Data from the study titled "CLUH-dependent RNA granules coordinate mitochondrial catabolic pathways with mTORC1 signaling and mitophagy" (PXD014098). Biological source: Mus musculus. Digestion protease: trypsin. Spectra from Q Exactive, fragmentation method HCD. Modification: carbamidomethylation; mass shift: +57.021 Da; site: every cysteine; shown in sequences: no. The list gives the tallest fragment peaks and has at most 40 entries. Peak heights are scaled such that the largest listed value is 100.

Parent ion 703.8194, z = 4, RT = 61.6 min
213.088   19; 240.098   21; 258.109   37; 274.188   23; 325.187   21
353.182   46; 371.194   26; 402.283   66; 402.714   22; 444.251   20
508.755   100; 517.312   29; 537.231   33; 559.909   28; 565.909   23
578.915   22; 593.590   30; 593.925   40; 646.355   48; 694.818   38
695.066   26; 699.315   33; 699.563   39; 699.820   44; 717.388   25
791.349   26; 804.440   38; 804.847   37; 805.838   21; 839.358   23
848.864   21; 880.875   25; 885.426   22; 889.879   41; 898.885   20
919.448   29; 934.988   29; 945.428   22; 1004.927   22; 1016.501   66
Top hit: (-17.03)-QDGQFRVMHTQCHSTPDSAEDVRK
Match probability: 0.90
Chemical formula: C115H178N38O41S2; Calculated monoisotopic mass: 2811.2453 Da; Precursor mass error: +1.1 ppm; Cleavages seen: 10 of 23; From protein: Alpha-2-HS-glycoprotein (Ahsg, P29699); Taxon: Mus musculus; Neutral mass: 2811.248 Da; Order not shown by the fragments: Q1-M8, H9-H13, V22-K24
Matched peaks: 508.76 y9 2+, 402.28 y3, 1016.50 y9, 646.36 y5, 699.82 precursor-NH3 4+ M+1, 889.88 b15-H2O 2+, 699.56 precursor-NH3 4+, 804.85 b13 2+, 699.32 precursor-H2O 4+, 919.45 y8, 517.31 y4, 717.39 y6, 565.91 b14 3+, 839.36 b14-H2O 2+, 945.43 b8, 1004.93 b17 2+, 402.71 y7 2+, 898.89 b15 2+, 213.09 internal-PD